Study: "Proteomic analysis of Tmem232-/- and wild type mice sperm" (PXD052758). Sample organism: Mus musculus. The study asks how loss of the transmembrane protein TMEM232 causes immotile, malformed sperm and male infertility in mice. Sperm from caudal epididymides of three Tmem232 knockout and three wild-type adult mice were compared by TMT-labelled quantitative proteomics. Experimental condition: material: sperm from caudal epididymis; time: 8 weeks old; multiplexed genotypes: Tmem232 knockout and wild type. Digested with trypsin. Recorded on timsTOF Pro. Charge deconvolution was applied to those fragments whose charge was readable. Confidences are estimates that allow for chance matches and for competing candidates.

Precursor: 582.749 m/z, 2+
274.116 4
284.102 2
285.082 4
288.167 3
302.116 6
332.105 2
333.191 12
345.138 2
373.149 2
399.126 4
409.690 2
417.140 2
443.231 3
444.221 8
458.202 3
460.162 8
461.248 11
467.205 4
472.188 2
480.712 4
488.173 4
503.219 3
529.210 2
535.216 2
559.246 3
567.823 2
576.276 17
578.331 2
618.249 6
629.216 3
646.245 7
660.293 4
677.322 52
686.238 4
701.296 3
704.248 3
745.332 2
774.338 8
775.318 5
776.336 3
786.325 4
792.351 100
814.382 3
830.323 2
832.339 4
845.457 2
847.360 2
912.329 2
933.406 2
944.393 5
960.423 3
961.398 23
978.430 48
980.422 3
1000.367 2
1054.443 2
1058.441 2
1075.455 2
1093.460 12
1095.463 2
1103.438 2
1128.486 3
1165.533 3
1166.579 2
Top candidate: ADWDTDQWK, 99%
Molecular formula: C52H69N13O18 | Bond coverage: 7 of 8 | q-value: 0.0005 | Neutral mass: 1163.483 Da | Order not shown by the fragments: W8-K9
Ions assigned:
internal-DTD 332.105
y2 333.191
internal-TDQ 345.138
b3 373.149
internal-DWD 417.140
y3-NH3 444.221
y3 461.248
y7-H2O²⁺ 480.712
b4 488.173
y4-NH3 559.246
y4 576.276
y5-NH3 660.293
y5 677.322
b6-H2O 686.238
b6 704.248
y6-H2O 774.338
y6-NH3 775.318
y6 792.351
y7-H2O 960.423
y7-NH3 961.398
y7 978.430
b8-H2O 1000.367
y8-H2O 1075.455
y8 1093.460